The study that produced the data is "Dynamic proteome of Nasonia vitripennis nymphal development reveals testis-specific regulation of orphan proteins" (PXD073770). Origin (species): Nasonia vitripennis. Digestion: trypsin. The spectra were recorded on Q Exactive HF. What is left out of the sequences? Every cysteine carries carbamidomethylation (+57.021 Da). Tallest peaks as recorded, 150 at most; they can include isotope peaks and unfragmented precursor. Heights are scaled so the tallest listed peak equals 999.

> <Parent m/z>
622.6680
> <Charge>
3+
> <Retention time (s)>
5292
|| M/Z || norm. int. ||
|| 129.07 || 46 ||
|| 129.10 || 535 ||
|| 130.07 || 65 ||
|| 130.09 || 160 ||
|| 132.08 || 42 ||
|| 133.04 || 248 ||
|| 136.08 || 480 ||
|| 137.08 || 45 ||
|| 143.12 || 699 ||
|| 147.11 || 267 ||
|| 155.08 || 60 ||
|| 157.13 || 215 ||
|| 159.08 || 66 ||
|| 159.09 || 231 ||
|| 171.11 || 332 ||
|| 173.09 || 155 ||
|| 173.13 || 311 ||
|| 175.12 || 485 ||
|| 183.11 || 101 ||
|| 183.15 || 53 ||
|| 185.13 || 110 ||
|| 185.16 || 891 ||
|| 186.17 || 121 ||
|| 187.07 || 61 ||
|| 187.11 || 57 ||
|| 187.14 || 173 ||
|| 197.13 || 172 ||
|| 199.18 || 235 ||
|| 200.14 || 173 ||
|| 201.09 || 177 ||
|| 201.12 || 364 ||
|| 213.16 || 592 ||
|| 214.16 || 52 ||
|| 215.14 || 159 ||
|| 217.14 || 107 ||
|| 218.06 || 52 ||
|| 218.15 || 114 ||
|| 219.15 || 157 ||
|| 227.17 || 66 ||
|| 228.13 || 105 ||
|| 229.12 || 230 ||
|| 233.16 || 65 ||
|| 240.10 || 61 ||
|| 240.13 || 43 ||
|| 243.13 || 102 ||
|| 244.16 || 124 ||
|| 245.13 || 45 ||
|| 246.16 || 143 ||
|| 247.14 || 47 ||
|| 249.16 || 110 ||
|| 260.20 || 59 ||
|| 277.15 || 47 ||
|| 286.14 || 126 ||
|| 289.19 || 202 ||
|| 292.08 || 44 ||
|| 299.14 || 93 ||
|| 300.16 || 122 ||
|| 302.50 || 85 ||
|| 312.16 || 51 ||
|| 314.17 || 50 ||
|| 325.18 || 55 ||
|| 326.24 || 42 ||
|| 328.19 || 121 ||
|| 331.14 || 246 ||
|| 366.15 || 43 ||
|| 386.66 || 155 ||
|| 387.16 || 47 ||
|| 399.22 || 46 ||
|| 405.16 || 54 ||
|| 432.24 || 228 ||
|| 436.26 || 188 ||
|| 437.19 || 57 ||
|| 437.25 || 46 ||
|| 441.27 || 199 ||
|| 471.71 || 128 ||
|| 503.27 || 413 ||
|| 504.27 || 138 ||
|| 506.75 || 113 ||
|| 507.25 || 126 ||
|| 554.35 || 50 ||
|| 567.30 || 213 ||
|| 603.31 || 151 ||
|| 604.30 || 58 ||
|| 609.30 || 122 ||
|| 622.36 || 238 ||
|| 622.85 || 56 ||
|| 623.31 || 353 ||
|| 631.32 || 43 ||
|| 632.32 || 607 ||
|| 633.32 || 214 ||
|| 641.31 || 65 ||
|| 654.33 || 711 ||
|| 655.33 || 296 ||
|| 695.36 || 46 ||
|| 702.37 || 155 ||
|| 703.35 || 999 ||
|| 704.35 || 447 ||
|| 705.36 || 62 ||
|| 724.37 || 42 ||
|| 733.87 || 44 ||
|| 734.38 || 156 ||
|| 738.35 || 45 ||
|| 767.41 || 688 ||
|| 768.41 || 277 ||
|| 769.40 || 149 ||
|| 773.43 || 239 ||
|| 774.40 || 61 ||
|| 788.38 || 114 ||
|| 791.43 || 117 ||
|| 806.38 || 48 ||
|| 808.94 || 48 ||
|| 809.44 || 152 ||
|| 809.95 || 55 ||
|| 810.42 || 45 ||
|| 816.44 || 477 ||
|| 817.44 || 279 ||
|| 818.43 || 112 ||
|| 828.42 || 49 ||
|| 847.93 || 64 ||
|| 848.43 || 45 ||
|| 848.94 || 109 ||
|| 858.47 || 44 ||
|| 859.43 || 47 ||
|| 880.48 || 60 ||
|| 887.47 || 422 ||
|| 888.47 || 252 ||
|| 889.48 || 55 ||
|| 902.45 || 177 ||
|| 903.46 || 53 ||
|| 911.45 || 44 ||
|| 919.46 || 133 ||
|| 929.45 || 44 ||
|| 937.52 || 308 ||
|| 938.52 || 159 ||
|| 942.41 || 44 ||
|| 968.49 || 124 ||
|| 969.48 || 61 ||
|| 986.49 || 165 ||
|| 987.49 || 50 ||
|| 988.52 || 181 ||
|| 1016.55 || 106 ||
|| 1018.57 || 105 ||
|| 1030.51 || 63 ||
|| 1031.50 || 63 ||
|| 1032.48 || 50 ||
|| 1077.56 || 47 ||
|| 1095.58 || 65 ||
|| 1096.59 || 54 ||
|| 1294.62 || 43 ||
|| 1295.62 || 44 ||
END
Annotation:
147.11: y1 +K
218.15: y2 +A
289.19: y3 +A
436.26: y4 +F
567.30: y5 +M
654.33: y6 +S
767.41: y7 +L
937.52: y9 +GI
213.16: b2 +IV
326.24: b3 +L
441.27: b4 +D
554.35: b5 +I
828.42: b8 +GCG
986.49: b10 +TG
129.10: y1-H2O
130.09: y1-NH3
200.14: y2-H2O
201.12: y2-NH3
432.24: y8-NH3²⁺
1294.62: y13-H2O
1295.62: y13-NH3
810.42: b8-H2O
968.49: b10-H2O
185.16: a2
286.14: DIG internal
328.19: VLD internal
331.14: IGC internal
366.15: SMF internal
437.19: SMFA internal
133.04: imm(C(cam))
186.17: a2 iso1
655.33: y6 iso1
768.41: y7 iso1
938.52: y9 iso1
969.48: b10-H2O iso1
987.49: b10 iso1
Call: IVLDIGCGTGILSMFAAK (99%)
Calculated mass: 1864.9791 Da; Precursor mass error: +1.7 ppm; Bonds covered: 14 of 17; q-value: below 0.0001; Observed mass: 1864.982 Da